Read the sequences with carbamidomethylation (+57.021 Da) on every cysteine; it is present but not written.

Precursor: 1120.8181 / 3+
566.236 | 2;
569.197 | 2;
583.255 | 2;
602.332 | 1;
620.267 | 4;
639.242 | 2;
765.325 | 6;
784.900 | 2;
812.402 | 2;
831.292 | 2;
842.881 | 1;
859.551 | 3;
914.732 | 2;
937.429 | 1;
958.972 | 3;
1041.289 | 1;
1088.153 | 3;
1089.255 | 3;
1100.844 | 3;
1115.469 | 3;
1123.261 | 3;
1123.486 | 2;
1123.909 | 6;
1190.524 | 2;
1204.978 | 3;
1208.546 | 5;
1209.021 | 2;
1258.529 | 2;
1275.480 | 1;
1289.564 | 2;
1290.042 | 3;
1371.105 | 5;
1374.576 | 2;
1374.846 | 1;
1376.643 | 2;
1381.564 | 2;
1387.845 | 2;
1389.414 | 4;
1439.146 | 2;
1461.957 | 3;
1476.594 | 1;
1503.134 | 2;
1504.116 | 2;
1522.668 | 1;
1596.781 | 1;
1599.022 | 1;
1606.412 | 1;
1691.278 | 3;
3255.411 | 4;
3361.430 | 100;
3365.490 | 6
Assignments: 842.88 = y13++, 1289.56 = y21++, 1371.11 = y22++ +Y, 620.27 = b6, 765.33 = b7-H2O, 1258.53 = b11-H2O
Peptide candidates: {"GSITCTYYGWSDTPSCYERECSVPTLDR": 0.60, "none of these": 0.40}

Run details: Sample from Mus musculus. Proteins were digested with trypsin. Instrument = timsTOF Pro. Multiply charged fragments may be listed at their singly charged m/z, since the data were charge-deconvoluted.